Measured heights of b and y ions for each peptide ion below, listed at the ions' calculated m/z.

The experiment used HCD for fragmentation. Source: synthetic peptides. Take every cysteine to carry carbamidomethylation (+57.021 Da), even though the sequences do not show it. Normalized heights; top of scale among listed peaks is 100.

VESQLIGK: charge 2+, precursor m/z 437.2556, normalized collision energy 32
147.113	10	y1
204.134	53	y2
229.118	47	b2
316.150	2	b3
317.218	51	y3
323.200	1	y6++
430.302	29	y4
444.209	2	b4
557.293	2	b5
558.361	6	y5
645.393	100	y6
727.398	1	b7
774.436	51	y7

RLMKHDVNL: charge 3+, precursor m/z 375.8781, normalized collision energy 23
132.102	29	y1
246.145	3	y2
270.192	3	b2
333.697	2	b5++
391.211	18	b6++
401.233	4	b3
440.745	34	b7++
497.766	100	b8++
529.328	7	b4
666.387	2	b5
781.414	2	b6

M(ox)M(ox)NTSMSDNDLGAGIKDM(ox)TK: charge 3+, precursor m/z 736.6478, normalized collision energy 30
147.113	27	y1
295.078	61	b2
409.121	19	b3
468.745	22	y9++
510.169	27	b4
525.287	22	y10++
638.318	29	y5
639.822	20	y12++
697.335	35	y13++
740.851	47	y14++
806.371	40	y15++
808.423	40	y7
849.887	100	y16++
900.411	63	y17++
936.482	86	y9
957.433	45	y18++
1159.370	21	b10

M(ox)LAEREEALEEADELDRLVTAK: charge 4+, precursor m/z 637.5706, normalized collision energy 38
147.113	100	y1
218.150	69	y2
261.127	29	b2
268.164	11	y7+++
309.157	2	b5++
319.198	62	y3
332.164	14	b3
344.229	22	y6++
373.679	2	b6++
401.743	3	y7++
418.266	9	y4
438.200	17	b7++
458.285	14	y8++
461.206	3	b4
473.719	10	b8++
522.806	38	y9++
530.261	4	b9++
531.350	4	y5
580.320	18	y10++
615.838	36	y11++
680.359	31	y12++
687.451	12	y6
696.359	3	y18+++
739.373	16	y19+++
744.881	30	y13++
763.052	39	y20+++
800.747	8	y21+++
801.423	17	y14++
802.478	16	y7
836.941	3	y15++
875.393	16	b7
915.562	16	y8
946.430	30	b8
1044.605	11	y9
1059.514	9	b9
1159.632	16	y10
1230.669	15	y11
1359.711	6	y12
1488.754	3	y13

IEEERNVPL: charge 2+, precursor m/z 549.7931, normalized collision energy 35
132.102	1	y1
229.155	100	y2
243.134	14	b2
328.223	1	y3
329.164	1	b5++
372.177	1	b3
386.185	4	b6++
435.719	1	b7++
484.246	1	b8++
598.367	4	y5
657.320	7	b5
727.410	10	y6
771.363	37	b6
856.452	36	y7
870.432	35	b7
967.484	4	b8
985.495	22	y8

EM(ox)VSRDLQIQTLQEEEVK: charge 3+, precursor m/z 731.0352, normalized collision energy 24
147.113	11	y1
246.181	9	y2
277.085	12	b2
375.224	6	y3
376.154	3	b3
381.187	3	y6++
424.203	5	b7++
437.729	6	y7++
488.232	54	b8++
504.266	12	y4
544.774	19	b9++
552.283	14	y9++
608.803	23	b10++
619.287	2	b5
633.309	25	y5
659.327	19	b11++
672.854	2	y11++
715.869	2	b12++
734.314	2	b6
761.368	50	y6
779.898	2	b13++
844.420	2	b14++
847.398	10	b7
864.960	1	y14++
874.452	37	y7
908.476	12	y15++
958.010	21	y16++
973.462	2	b16++
975.499	100	y8
1022.996	1	b17++
1088.541	19	b9
1103.558	40	y9
1216.642	18	y10
1317.647	2	b11
1344.701	1	y11
1430.731	1	b12

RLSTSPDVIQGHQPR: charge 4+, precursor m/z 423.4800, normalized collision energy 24
175.119	1	y1
269.148	2	y4++
270.192	3	b2
272.172	10	y2
273.156	1	b5++
297.659	2	y5++
312.179	1	y8+++
357.224	4	b3
361.688	7	y6++
382.872	100	y10+++
400.230	7	y3
411.883	2	y11+++
418.230	20	y7++
458.272	23	b4
467.764	22	y8++
525.278	33	y9++
537.289	4	y4
545.304	51	b5
573.804	64	y10++
577.812	1	b11++
594.311	18	y5
617.320	3	y11++
722.369	16	y6
757.384	7	b7
835.453	6	y7
856.452	1	b8
934.522	2	y8
1049.549	1	y9